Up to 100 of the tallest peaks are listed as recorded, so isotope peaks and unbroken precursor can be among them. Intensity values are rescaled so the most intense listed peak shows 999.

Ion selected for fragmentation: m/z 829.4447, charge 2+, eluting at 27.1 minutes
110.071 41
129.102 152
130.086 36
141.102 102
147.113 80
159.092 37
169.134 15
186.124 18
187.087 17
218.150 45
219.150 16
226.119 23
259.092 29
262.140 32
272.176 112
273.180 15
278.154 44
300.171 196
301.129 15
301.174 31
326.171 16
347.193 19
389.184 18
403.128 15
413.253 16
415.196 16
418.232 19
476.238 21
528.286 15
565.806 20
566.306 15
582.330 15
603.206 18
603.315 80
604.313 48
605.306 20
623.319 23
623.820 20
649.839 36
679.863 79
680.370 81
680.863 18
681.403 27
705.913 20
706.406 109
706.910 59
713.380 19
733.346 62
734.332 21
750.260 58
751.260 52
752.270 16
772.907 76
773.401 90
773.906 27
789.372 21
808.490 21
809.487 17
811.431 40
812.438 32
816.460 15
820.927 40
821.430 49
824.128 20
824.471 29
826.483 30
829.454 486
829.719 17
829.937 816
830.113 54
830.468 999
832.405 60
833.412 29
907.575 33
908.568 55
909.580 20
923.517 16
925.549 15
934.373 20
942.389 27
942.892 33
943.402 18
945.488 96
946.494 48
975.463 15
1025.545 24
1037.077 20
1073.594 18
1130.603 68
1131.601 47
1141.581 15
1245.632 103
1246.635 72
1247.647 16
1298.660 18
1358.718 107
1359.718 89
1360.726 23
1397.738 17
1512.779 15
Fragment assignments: 147.113 (y1+) | 218.150 (y2+) | 347.193 (y3+) | 476.238 (y4+) | 832.405 (y7+) | 945.488 (y8+) | 1073.594 (y9+) | 1130.603 (y10+) | 565.806 (y10++) | 1245.632 (y11+) | 623.319 (y11++) | 1358.718 (y12+) | 679.863 (y12++) | 772.907 (y13++) | 300.171 (b2+) | 413.253 (b3+) | 528.286 (b4+) | 826.483 (b7+) | 925.549 (b8+) | 129.102 (y1-H2O+) | 130.086 (y1-NH3+) | 272.176 (a2+) | 820.927 (precursor-NH3++) | 186.124 (internal-GK) | 259.092 (internal-EE) | 415.196 (internal-WLD) | 159.092 (Imm-W) | 219.150 (y2+ 13C) | 273.180 (a2+ 13C) | 301.174 (b2+ 13C) | 566.306 (y10++ 13C) | 623.820 (y11++ 13C) | 680.370 (y12++ 13C) | 773.401 (y13++ 13C) | 773.906 (y13++ 13C2) | 821.430 (precursor-NH3++ 13C) | 833.412 (y7+ 13C) | 946.494 (y8+ 13C) | 1131.601 (y10+ 13C) | 1246.635 (y11+ 13C) | 1247.647 (y11+ 13C2) | 1359.718 (y12+ 13C) | 1360.726 (y12+ 13C2)
Proposed peptide: IWLDGKLVEQEEAK 99%
Modifications: none | Molecular formula: C75H120N18O24 | Calculated mass: 1656.8723 Da | Explained intensity: 36% | Bonds covered: 12 of 13 | Source protein: Branched-chain-amino-acid aminotransferase (ilvE, B2UQ25) | Organism: Akkermansia muciniphila

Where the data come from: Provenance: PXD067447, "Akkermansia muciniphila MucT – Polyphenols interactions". The sample was taken from Akkermansia muciniphila ATCC BAA-835. The sample: strain: MucT (ATCC BAA-835); material: cells; medium: basal medium; treatment: vehicle control; time: 12 h. The protease here was trypsin. Measured on Orbitrap Exploris 480 (HCD).